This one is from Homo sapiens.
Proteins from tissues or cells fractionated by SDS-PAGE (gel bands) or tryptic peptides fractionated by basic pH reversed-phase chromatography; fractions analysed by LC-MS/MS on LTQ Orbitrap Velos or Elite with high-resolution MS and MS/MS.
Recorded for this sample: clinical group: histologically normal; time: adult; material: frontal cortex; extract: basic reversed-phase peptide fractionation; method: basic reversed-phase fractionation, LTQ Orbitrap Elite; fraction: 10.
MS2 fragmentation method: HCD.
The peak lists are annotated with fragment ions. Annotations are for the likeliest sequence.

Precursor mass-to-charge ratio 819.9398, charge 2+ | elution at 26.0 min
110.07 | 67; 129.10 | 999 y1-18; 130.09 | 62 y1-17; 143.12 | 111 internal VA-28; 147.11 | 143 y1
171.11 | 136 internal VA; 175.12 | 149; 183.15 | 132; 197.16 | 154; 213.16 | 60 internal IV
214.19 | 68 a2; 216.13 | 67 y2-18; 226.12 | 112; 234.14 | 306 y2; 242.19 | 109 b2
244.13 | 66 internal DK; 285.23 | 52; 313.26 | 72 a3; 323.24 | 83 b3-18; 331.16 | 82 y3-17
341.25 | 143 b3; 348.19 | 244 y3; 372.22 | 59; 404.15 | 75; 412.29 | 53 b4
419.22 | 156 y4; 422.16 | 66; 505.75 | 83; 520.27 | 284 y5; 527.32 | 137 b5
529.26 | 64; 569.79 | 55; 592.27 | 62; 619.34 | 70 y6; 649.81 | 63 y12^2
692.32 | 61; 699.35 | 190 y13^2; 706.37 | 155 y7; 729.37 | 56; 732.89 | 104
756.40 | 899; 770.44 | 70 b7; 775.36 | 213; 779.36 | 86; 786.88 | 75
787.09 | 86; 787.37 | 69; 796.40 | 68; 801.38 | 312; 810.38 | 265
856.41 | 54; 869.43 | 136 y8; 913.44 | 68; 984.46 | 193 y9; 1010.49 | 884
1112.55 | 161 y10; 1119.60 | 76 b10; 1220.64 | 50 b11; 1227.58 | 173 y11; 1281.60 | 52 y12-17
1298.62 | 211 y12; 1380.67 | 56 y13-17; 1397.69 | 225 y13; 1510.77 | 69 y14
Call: KIVADKDYSVTANSK, 99%
PTMs: none; Molecular formula: C71H119N19O25; Monoisotopic mass: 1637.8625 Da; Intensity explained: 55%; From protein: L-lactate dehydrogenase B chain (LDHB, P07195)